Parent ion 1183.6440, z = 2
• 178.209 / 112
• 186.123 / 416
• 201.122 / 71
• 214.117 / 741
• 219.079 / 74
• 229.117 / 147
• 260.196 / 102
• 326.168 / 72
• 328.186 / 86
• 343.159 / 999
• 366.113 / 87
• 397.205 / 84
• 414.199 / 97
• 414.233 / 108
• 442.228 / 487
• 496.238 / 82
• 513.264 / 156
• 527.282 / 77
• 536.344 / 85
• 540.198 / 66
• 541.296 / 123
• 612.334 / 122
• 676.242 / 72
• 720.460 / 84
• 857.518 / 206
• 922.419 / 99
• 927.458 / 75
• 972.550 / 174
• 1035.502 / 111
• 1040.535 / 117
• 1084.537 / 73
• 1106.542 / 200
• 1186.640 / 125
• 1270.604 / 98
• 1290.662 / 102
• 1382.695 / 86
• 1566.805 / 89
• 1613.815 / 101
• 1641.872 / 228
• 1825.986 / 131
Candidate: NVEVVAINDLLDVDHLAYLLK
Confidence: firm, 99%
Mods: none | Elemental formula: C108H176N26O33 | Precursor mass error: -6.7 ppm | Bonds covered: 12 of 20 | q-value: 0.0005 | Source protein: Glyceraldehyde-3-phosphate dehydrogenase (Fjoh_4590, A5FB24) | Protein's organism: Flavobacterium johnsoniae | Order taken from the database: N1-V2, N8-L11, D12-V13, L16-A17, Y18-L19, L20-K21
What each peak is: a2 at 186.12 | int. VE-CO at 201.12 | b2 at 214.12 | int. VE at 229.12 | y2 at 260.20 | int. VEV at 328.19 | b3 at 343.16 | int. AIND at 414.20 | a4 at 414.23 | b4 at 442.23 | y4 at 536.34 | b5 at 541.30 | b6 at 612.33 | y6 at 720.46 | y7 at 857.52 | y8 at 972.55 | y10 at 1186.64 | y14 at 1641.87 | y16 at 1825.99

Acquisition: In terms of species, the sample is from Flavobacterium johnsoniae UW101. Experimental condition: strain: UW101; material: soluble fraction; extract: SDS-PAGE gel bands, trypsin digest. Peptides were produced with trypsin as the protease. Spectra were acquired on Orbitrap Fusion Lumos.